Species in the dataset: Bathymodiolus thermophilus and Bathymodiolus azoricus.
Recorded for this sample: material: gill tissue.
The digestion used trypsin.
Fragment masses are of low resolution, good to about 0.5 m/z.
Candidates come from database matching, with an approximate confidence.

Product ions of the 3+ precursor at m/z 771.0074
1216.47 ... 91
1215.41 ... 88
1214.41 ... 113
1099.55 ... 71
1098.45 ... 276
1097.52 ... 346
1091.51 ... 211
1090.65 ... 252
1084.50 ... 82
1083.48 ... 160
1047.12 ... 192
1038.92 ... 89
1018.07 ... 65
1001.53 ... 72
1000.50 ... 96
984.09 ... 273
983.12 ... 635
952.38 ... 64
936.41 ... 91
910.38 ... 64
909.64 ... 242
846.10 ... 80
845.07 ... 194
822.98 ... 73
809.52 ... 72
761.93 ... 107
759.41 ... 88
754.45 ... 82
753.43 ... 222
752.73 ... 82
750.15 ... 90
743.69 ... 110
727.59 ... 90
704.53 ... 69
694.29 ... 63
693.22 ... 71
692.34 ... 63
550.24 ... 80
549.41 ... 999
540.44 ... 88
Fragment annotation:
549.41: y9++
727.59: y18+++
752.73: y12++
809.52: y13++
845.07: y14++
909.64: y15++
936.41: b8-H2O+
983.12: y16++
1000.50: y8+
1001.53: y8+ 13C
1047.12: y17++
1083.48: b9+
1084.50: b9+ 13C
1090.65: y18++
1097.52: y9+
1098.45: y9+ 13C
1214.41: b10+
1215.41: b10+ 13C
Hits:
1. MSQFEALM(+15.99)EMPPFEDHVEK [fair, 80%]
2. MSQFEALMEM(+15.99)PPFEDHVEK [speculative, 15%]
The doubt is over which residue is modified.